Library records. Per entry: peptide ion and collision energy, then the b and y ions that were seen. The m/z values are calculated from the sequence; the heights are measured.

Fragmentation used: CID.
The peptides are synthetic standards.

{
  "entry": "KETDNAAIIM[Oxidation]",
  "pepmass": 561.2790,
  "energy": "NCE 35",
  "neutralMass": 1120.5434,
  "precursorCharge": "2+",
  "mz_array": [166.0532, 258.1448, 279.1373, 330.1534, 359.1925, 392.2214, 422.2140, 463.2585, 474.2195, 478.7560, 534.2956, 588.2624, 648.3385, 659.2995, 730.3366, 763.3655, 843.4207, 864.4131, 956.5048, 993.4557],
  "intensity_array": [24, 3, 53, 2, 3, 16, 10, 12, 5, 28, 18, 6, 7, 19, 31, 4, 100, 4, 99, 15],
  "ann": ["y1", "b2", "y2", "b6²⁺", "b3", "y3", "b8²⁺", "y4", "b4", "b9²⁺", "y5", "b5", "y6", "b6", "b7", "y7", "b8", "y8", "b9", "y9"]
}

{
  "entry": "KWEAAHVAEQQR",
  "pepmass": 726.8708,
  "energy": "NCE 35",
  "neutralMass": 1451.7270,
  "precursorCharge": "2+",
  "mz_array": [303.1775, 315.1815, 362.1823, 431.2361, 434.2252, 444.2242, 447.2350, 469.7438, 505.2623, 515.2612, 560.2787, 569.7836, 575.7856, 586.2984, 631.3158, 639.8149, 662.8233, 730.3842, 822.4257, 867.4431, 893.4628, 938.4802, 1009.5174, 1022.5054, 1138.5599, 1150.5640, 1278.6226, 1324.6393],
  "intensity_array": [2, 4, 1, 16, 4, 5, 1, 3, 7, 5, 20, 11, 1, 18, 58, 1, 100, 6, 29, 68, 9, 34, 38, 14, 30, 4, 4, 6],
  "ann": ["y2", "b2", "b6²⁺", "y3", "y7²⁺", "b3", "b8²⁺", "y8²⁺", "y9²⁺", "b4", "y4", "y10²⁺", "b10²⁺", "b5", "y5", "b11²⁺", "y11²⁺", "y6", "b7", "y7", "b8", "y8", "y9", "b9", "y10", "b10", "b11", "y11"]
}

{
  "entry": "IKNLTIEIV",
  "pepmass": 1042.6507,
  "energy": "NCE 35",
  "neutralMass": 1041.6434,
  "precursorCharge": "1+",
  "mz_array": [356.2292, 469.3133, 570.3610, 574.3447, 683.4450, 687.4287, 925.5717, 929.5666],
  "intensity_array": [6, 7, 50, 1, 100, 4, 20, 2],
  "ann": ["b3", "b4", "b5", "y5", "b6", "y6", "b8", "y8"]
}

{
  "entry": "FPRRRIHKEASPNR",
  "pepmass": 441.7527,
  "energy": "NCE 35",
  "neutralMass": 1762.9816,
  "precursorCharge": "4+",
  "mz_array": [175.1190, 193.6110, 201.1184, 237.1270, 245.1284, 276.1768, 279.1690, 289.1619, 313.4983, 321.8631, 337.1668, 351.1930, 357.2195, 364.5614, 386.2146, 403.2267, 407.5756, 413.7616, 431.2547, 460.2654, 469.7438, 473.2467, 482.2910, 492.6163, 507.2941, 526.2858, 530.6306, 539.6450, 544.2838, 546.3385, 557.3307, 604.3364, 610.8598, 646.3784, 673.3264, 682.3869, 689.8943, 713.4318, 738.4208, 760.4374, 801.4213, 938.4802, 963.5748, 1051.5643],
  "intensity_array": [10, 12, 1, 4, 1, 1, 1, 7, 2, 6, 1, 1, 5, 100, 69, 5, 38, 5, 56, 74, 6, 51, 31, 8, 2, 12, 12, 4, 46, 18, 2, 2, 4, 5, 17, 1, 2, 1, 1, 1, 2, 1, 1, 1],
  "ann": ["y1", "y3²⁺", "b3²⁺", "y4²⁺", "b2", "b6³⁺", "b4²⁺", "y2", "y8³⁺", "b7³⁺", "y6²⁺", "y9³⁺", "b5²⁺", "b8³⁺", "y3", "y10³⁺", "b9³⁺", "b6²⁺", "b10³⁺", "b11³⁺", "y8²⁺", "y4", "b7²⁺", "b12³⁺", "y12³⁺", "y9²⁺", "b13³⁺", "y13³⁺", "y5", "b8²⁺", "b4", "y10²⁺", "b9²⁺", "b10²⁺", "y6", "y11²⁺", "b11²⁺", "b5", "b12²⁺", "y12²⁺", "y7", "y8", "b7", "y9"]
}

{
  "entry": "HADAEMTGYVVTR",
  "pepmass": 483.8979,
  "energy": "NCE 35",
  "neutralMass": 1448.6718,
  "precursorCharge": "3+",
  "mz_array": [175.1190, 188.1212, 198.0873, 209.1033, 237.6554, 262.6086, 276.1666, 319.1870, 324.1302, 328.1288, 347.6978, 375.2350, 378.6527, 395.1674, 398.2216, 407.1634, 463.7419, 474.3035, 488.6951, 524.2100, 528.2631, 538.2293, 563.7817, 587.7635, 621.2952, 637.3668, 638.2874, 655.2504, 694.3882, 756.2981, 795.4359, 813.3196, 926.4764, 976.3829, 1075.4513],
  "intensity_array": [4, 1, 1, 1, 7, 1, 22, 10, 1, 4, 10, 74, 39, 1, 100, 10, 14, 65, 10, 16, 1, 94, 1, 28, 1, 35, 36, 24, 32, 9, 11, 29, 1, 12, 2],
  "ann": ["y1", "y3²⁺", "b4²⁺", "b2", "y4²⁺", "b5²⁺", "y2", "y5²⁺", "b3", "b6²⁺", "y6²⁺", "y3", "b7²⁺", "b4", "y7²⁺", "b8²⁺", "y8²⁺", "y4", "b9²⁺", "b5", "y9²⁺", "b10²⁺", "y10²⁺", "b11²⁺", "y11²⁺", "y5", "b12²⁺", "b6", "y6", "b7", "y7", "b8", "y8", "b9", "b10"]
}

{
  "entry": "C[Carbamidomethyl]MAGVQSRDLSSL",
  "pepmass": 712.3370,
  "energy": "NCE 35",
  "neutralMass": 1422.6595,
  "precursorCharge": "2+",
  "mz_array": [219.1339, 292.0784, 306.1660, 363.1155, 389.2087, 419.2500, 420.1370, 445.7022, 453.2380, 503.2157, 519.2054, 531.2829, 534.2770, 559.7577, 566.8015, 603.2737, 632.3217, 646.7897, 647.2640, 690.3781, 734.2960, 777.4101, 890.3971, 905.4687, 1004.5371, 1005.4241, 1061.5586, 1118.5082, 1132.5957, 1205.5402, 1263.6361, 1292.5721],
  "intensity_array": [9, 21, 18, 35, 2, 4, 10, 2, 5, 15, 41, 13, 9, 28, 11, 100, 20, 80, 68, 51, 10, 60, 21, 92, 15, 26, 52, 97, 53, 34, 1, 2],
  "ann": ["y2", "b2", "y3", "b3", "y7²⁺", "y4", "b4", "b8²⁺", "y8²⁺", "b9²⁺", "b5", "y10²⁺", "y5", "b10²⁺", "y11²⁺", "b11²⁺", "y12²⁺", "b12²⁺", "b6", "y6", "b7", "y7", "b8", "y8", "y9", "b9", "y10", "b10", "y11", "b11", "y12", "b12"]
}

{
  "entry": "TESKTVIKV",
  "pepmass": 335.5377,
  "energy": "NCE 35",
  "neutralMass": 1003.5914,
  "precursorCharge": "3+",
  "mz_array": [118.0863, 180.1363, 223.6159, 229.6705, 231.0975, 246.1812, 274.1397, 280.1943, 318.1296, 323.6740, 344.2418, 359.2653, 380.2160, 387.7578, 444.2635, 446.2245, 452.2791, 458.3337, 547.2722, 559.3813, 646.3406, 687.4763, 759.4247],
  "intensity_array": [3, 1, 3, 2, 32, 3, 3, 14, 12, 59, 1, 16, 3, 100, 16, 10, 18, 8, 1, 5, 1, 1, 1],
  "ann": ["y1", "y3²⁺", "b4²⁺", "y4²⁺", "b2", "y2", "b5²⁺", "y5²⁺", "b3", "b6²⁺", "y6²⁺", "y3", "b7²⁺", "y7²⁺", "b8²⁺", "b4", "y8²⁺", "y4", "b5", "y5", "b6", "y6", "b7"]
}

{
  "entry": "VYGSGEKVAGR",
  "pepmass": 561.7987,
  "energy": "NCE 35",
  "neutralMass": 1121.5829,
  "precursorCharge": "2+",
  "mz_array": [175.1190, 232.1404, 263.1390, 265.6741, 303.1775, 320.1605, 330.1954, 358.7061, 361.1794, 402.2221, 402.2459, 407.1925, 410.7136, 430.7329, 446.2322, 464.2140, 474.7429, 512.2645, 530.3409, 593.2566, 659.3835, 716.4050, 721.3515, 803.4370, 820.4199, 860.4584, 891.4570, 948.4785, 1023.5218],
  "intensity_array": [4, 3, 12, 1, 10, 4, 1, 2, 1, 30, 30, 2, 1, 100, 1, 1, 1, 92, 20, 3, 7, 20, 4, 9, 8, 75, 4, 2, 3],
  "ann": ["y1", "y2", "b2", "y5²⁺", "y3", "b3", "y6²⁺", "y7²⁺", "b7²⁺", "y8²⁺", "y4", "b4", "b8²⁺", "y9²⁺", "b9²⁺", "b5", "b10²⁺", "y10²⁺", "y5", "b6", "y6", "y7", "b7", "y8", "b8", "y9", "b9", "b10", "y10"]
}

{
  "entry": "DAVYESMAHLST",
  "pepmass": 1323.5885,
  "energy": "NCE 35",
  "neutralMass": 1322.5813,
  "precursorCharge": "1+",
  "mz_array": [449.2031, 457.2405, 528.2776, 578.2457, 659.3181, 665.2777, 746.3502, 796.3182, 867.3553, 875.3928, 1004.4142, 1038.4561, 1117.4983, 1137.5245, 1204.5303, 1208.5616],
  "intensity_array": [1, 5, 3, 1, 2, 1, 5, 3, 14, 2, 70, 5, 100, 2, 45, 8],
  "ann": ["b4", "y4", "y5", "b5", "y6", "b6", "y7", "b7", "b8", "y8", "b9", "y9", "b10", "y10", "b11", "y11"]
}

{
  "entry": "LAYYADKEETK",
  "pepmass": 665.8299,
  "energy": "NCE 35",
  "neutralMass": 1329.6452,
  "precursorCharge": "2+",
  "mz_array": [248.1605, 348.1918, 375.1874, 377.2031, 410.7060, 477.7320, 492.2376, 506.2457, 511.2551, 542.2533, 573.7693, 582.2922, 592.7772, 609.2878, 634.3406, 697.3192, 749.3676, 820.4047, 825.4141, 954.4567, 983.4680, 1083.4993, 1146.5314, 1184.5470, 1217.5685],
  "intensity_array": [18, 11, 1, 4, 2, 1, 8, 7, 3, 1, 100, 3, 2, 31, 29, 10, 21, 52, 2, 11, 39, 37, 21, 8, 2],
  "ann": ["y2", "b3", "y6²⁺", "y3", "y7²⁺", "b8²⁺", "y8²⁺", "y4", "b4", "b9²⁺", "y9²⁺", "b5", "b10²⁺", "y10²⁺", "y5", "b6", "y6", "y7", "b7", "b8", "y8", "b9", "y9", "b10", "y10"]
}

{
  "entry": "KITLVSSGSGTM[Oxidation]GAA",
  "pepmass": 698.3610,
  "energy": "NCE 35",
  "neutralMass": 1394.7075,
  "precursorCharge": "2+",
  "mz_array": [218.1135, 242.1863, 343.2340, 365.1489, 365.2289, 456.3181, 466.1966, 516.2902, 523.2181, 555.3865, 589.8079, 610.2501, 618.3187, 642.4185, 653.8372, 667.2715, 729.4505, 754.3036, 786.4720, 841.3356, 873.5040, 930.5255, 940.4041, 1031.5731, 1053.4882, 1154.5358, 1178.6085, 1235.6300, 1267.6199, 1306.6671],
  "intensity_array": [1, 1, 5, 4, 4, 13, 2, 1, 5, 93, 6, 6, 8, 20, 49, 18, 11, 19, 6, 100, 11, 2, 19, 12, 9, 7, 10, 1, 2, 1],
  "ann": ["y3", "b2", "b3", "y4", "b7²⁺", "b4", "y5", "b11²⁺", "y6", "b5", "b12²⁺", "y7", "b13²⁺", "b6", "b14²⁺", "y8", "b7", "y9", "b8", "y10", "b9", "b10", "y11", "b11", "y12", "y13", "b12", "b13", "y14", "b14"]
}

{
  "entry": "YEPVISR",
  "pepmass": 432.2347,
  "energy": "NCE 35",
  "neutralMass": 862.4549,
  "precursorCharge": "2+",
  "mz_array": [175.1190, 237.6554, 262.1510, 286.1818, 293.1132, 350.7030, 375.2350, 390.1660, 474.3035, 489.2344, 571.3562, 602.3184, 689.3505, 700.3988],
  "intensity_array": [1, 1, 1, 41, 62, 1, 2, 1, 1, 1, 100, 1, 1, 1],
  "ann": ["y1", "y4²⁺", "y2", "y5²⁺", "b2", "y6²⁺", "y3", "b3", "y4", "b4", "y5", "b5", "b6", "y6"]
}

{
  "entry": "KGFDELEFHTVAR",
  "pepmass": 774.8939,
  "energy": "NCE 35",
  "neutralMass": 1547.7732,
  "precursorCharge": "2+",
  "mz_array": [246.1561, 333.1921, 345.2245, 345.6765, 365.7034, 410.1978, 430.2247, 446.2722, 448.2191, 486.7667, 551.2880, 552.2615, 577.2617, 583.3311, 602.7853, 608.8015, 652.3195, 682.3357, 687.8381, 690.3457, 710.8464, 730.3995, 819.3883, 859.4421, 966.4567, 972.5261, 1101.5687, 1103.5156, 1204.5634, 1216.5957, 1303.6317, 1363.6641, 1374.6688, 1420.6855],
  "intensity_array": [5, 7, 11, 11, 2, 1, 13, 34, 49, 8, 7, 8, 11, 56, 5, 12, 12, 20, 6, 24, 65, 100, 28, 76, 17, 63, 76, 22, 7, 24, 5, 7, 15, 21],
  "ann": ["y2", "b3", "y3", "b6²⁺", "y6²⁺", "b7²⁺", "y7²⁺", "y4", "b4", "y8²⁺", "y9²⁺", "b9²⁺", "b5", "y5", "b10²⁺", "y10²⁺", "b11²⁺", "y11²⁺", "b12²⁺", "b6", "y12²⁺", "y6", "b7", "y7", "b8", "y8", "y9", "b9", "b10", "y10", "b11", "y11", "b12", "y12"]
}